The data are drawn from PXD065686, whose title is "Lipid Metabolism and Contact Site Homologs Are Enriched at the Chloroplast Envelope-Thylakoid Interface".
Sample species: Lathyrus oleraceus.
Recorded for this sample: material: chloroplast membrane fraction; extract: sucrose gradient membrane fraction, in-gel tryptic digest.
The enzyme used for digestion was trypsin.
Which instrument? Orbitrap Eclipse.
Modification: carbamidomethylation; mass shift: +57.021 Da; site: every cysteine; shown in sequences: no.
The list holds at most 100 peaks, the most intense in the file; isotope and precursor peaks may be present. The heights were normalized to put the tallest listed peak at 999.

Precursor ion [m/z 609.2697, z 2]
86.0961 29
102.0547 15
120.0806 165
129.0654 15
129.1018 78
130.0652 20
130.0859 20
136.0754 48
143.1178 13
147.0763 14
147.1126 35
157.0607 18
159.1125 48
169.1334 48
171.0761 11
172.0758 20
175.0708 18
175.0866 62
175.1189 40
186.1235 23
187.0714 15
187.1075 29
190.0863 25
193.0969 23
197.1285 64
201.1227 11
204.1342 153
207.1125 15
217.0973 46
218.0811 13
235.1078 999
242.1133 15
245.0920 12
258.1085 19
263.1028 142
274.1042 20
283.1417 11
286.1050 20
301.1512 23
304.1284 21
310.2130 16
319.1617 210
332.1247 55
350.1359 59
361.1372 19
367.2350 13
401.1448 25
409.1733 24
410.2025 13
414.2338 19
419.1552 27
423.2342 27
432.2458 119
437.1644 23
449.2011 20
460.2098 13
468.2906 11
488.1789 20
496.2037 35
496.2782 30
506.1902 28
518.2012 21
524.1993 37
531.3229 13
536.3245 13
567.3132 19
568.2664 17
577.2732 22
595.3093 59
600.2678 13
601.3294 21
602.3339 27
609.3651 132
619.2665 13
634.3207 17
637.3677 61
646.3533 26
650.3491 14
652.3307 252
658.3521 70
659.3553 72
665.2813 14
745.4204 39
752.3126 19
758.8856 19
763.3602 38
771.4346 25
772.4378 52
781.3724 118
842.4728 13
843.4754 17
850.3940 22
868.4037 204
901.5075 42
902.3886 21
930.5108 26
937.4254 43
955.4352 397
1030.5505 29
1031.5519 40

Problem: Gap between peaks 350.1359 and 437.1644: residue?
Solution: Observed difference: 87.0285. Matching residue: serine (S). Residue mass: 87.0320.

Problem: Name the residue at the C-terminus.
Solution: Residue: lysine (K).

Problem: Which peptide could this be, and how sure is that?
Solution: DFSSEGYIDGK (99%)

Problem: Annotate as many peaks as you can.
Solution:
  86.0961 imm L/I
  102.0547 imm E
  120.0806 imm F
  129.1018 y1-H2O
  130.0859 y1-NH3
  136.0754 imm Y
  147.0763 internal-SS-CO
  147.1126 y1
  157.0607 internal-SS-H2O
  175.0708 internal-SS
  186.1235 y2-H2O
  187.0714 internal-EG
  187.1075 y2-NH3
  204.1342 y2
  235.1078 a2
  245.0920 b2-H2O
  263.1028 b2
  274.1042 internal-SEG
  301.1512 y3-H2O
  319.1617 y3
  332.1247 b3-H2O
  350.1359 b3
  361.1372 internal-SSEG
  409.1733 a4
  414.2338 y4-H2O
  419.1552 b4-H2O
  432.2458 y4
  437.1644 b4
  449.2011 internal-GYID
  595.3093 y5
  600.2678 precursor-H2O^2
  634.3207 y6-H2O
  652.3307 y6
  763.3602 y7-H2O
  781.3724 y7
  850.3940 y8-H2O
  868.4037 y8
  937.4254 y9-H2O
  955.4352 y9

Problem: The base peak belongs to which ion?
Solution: That's a2 at m/z 235.1078, in other words the first 2 residues (DF), charge 1+, minus CO.

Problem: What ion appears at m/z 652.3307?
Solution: That's y6 at m/z 652.3307, in other words the last 6 residues (GYIDGK), charge 1+.

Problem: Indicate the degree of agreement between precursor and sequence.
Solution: Against the calculated m/z of 609.2697, the error is 0.0 ppm.

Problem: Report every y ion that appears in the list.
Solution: y1, y2, y3, y4, y5, y6, y7, y8 and y9.